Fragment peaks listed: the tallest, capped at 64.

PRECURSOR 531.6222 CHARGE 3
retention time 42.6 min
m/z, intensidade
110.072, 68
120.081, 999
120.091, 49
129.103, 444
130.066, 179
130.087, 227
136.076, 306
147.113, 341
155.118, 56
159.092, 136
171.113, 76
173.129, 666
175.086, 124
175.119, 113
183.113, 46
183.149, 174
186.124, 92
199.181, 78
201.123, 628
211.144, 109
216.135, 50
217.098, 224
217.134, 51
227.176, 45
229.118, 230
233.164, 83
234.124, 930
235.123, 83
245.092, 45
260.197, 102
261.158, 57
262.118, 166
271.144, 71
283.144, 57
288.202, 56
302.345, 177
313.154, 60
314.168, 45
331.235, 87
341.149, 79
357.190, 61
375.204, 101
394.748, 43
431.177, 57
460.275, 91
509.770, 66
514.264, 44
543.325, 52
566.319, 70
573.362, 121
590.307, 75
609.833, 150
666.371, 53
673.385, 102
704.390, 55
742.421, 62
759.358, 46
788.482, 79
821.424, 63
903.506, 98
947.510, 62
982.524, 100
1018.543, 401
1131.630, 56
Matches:
- NFLSIDDSKLEALK | confident
PTMs: none; Monoisotopic mass: 1591.8457 Da; Mass error: -0.6 ppm; Bond coverage: 11 of 13; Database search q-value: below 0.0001; Observed mass: 1591.845 Da
What each peak is:
| m/z | ion |
|---|---|
| 120.081 | Imm-F |
| 129.103 | y1-H2O |
| 130.087 | y1-NH3 |
| 147.113 | y1 |
| 173.129 | internal LS-CO |
| 183.113 | internal LS-H2O |
| 201.123 | internal LS |
| 216.135 | internal SK |
| 229.118 | internal ID |
| 233.164 | internal FL-CO |
| 234.124 | a2 |
| 245.092 | b2-NH3 |
| 260.197 | y2 |
| 261.158 | internal FL |
| 262.118 | b2 |
| 331.235 | y3 |
| 357.190 | b3-H2O |
| 375.204 | b3 |
| 394.748 | y7^2+ |
| 431.177 | internal SIDD |
| 460.275 | y4 |
| 509.770 | y9^2+ |
| 566.319 | y10^2+ |
| 573.362 | y5 |
| 609.833 | y11^2+ |
| 666.371 | y12^2+ |
| 788.482 | y7 |
| 903.506 | y8 |
| 1018.543 | y9 |
| 1131.630 | y10 |

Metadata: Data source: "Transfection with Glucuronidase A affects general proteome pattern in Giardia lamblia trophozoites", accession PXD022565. Species sampled: Giardia duodenalis assemblage B. Sample details: strain: WBC6; material: trophozoites; genotype: wild type (untransfected); medium: modified TYI-S-33. The peptides result from digestion with trypsin. Instrument: Q Exactive HF (fragmentation by HCD).